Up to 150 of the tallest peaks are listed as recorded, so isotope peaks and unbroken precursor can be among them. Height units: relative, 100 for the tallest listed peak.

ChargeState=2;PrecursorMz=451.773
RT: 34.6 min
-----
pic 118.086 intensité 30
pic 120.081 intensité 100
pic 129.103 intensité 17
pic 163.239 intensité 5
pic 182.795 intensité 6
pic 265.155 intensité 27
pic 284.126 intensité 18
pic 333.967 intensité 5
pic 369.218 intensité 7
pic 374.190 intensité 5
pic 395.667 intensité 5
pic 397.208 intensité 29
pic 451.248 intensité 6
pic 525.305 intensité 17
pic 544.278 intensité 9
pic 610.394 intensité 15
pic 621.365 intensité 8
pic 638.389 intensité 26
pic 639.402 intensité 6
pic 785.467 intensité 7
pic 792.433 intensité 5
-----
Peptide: KLPDALFV 75%; else none of these 25%
Peak labels: [(118.086, "y1"), (265.155, "y2"), (525.305, "b5"), (638.389, "b6"), (621.365, "b6-17"), (610.394, "a6"), (284.126, "internal PDA"), (397.208, "internal LPDA"), (544.278, "internal PDALF"), (120.081, "F immonium")]

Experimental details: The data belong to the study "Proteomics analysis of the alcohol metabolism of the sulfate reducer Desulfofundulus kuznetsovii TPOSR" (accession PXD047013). Taxonomy: Desulfofundulus sp. TPOSR. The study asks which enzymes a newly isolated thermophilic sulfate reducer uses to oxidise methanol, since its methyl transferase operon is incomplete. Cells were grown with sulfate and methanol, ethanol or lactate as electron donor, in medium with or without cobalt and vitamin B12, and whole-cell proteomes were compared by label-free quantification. Cell pellets sonicated in Tris-HCl, reduced (DTT), denatured (urea), alkylated (acrylamide), protein aggregation capture on magnetic beads, trypsin digestion, C8 cleanup; nanoLC C18 50 min gradient, Orbitrap Exploris 480 MS/MS, label-free quantification. The sample: strain: TPOSR (DSM 110707); genome: GCF_011393055.1; material: cells; treatment: lactate (20 mM) as electron donor; time: mid-exponential phase. Proteins were cut into peptides with trypsin. The measurements used Orbitrap Exploris 480 as the mass spectrometer and HCD for fragmentation.